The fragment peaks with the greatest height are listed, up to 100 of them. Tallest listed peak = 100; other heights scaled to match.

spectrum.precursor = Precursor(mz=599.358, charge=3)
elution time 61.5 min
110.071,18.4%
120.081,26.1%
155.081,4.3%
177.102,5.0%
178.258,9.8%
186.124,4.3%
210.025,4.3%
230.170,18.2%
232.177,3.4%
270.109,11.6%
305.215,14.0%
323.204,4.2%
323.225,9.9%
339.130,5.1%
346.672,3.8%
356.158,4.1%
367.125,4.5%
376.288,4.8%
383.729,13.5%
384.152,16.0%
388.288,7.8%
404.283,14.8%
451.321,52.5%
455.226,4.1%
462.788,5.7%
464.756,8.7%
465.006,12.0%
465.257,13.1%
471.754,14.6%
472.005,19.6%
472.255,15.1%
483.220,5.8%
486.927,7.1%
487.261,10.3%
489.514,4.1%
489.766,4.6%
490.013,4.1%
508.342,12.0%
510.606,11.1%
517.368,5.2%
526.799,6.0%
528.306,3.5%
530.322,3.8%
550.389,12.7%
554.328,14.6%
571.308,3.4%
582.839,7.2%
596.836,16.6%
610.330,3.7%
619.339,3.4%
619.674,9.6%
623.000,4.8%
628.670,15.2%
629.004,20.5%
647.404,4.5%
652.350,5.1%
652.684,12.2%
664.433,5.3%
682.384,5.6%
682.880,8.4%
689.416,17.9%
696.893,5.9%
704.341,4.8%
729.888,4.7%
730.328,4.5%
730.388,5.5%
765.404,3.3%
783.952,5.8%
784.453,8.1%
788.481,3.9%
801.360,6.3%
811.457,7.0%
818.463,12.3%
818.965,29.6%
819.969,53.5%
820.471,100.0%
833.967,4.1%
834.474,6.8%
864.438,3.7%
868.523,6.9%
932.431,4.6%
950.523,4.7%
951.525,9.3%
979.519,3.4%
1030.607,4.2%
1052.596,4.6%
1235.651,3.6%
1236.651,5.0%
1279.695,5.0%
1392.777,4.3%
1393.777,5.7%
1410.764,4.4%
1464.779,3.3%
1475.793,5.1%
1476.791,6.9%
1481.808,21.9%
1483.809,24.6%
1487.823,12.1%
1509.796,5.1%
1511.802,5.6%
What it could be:
#1 (tmtpro)-VLGDVIEVHGK(tmtpro) with a sodium ion in place of a proton (+21.982 Da) (unlocalised) 0.90
From protein: Alpha-crystallin B chain (Cryab, P23927) | Species: Mus musculus
Ions assigned: y1 +K(tmtpro) (451.321) | y2 +G (508.342) | y3++ +H (323.204) | y7++ (554.328) | y9 +GD (1279.695) | y10 +L (1392.777) | y10++ (696.893) | b1 +(tmtpro)-V (404.283) | b2 +L (517.368) | b4 +GD (689.416) | b5 +V (788.481) | b7 +IE(na) (1052.596) | a1 (376.288) | imm. H (110.071) | tag ion (305.215) | y10 13C (1393.777)

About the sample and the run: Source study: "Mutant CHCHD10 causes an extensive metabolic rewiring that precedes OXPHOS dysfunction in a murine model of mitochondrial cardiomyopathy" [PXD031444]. Sample from Mus musculus. Recorded for this sample: material: heart. Proteins were subjected to digestion with trypsin. Precursors were fragmented using HCD; instrument: Orbitrap Fusion Lumos.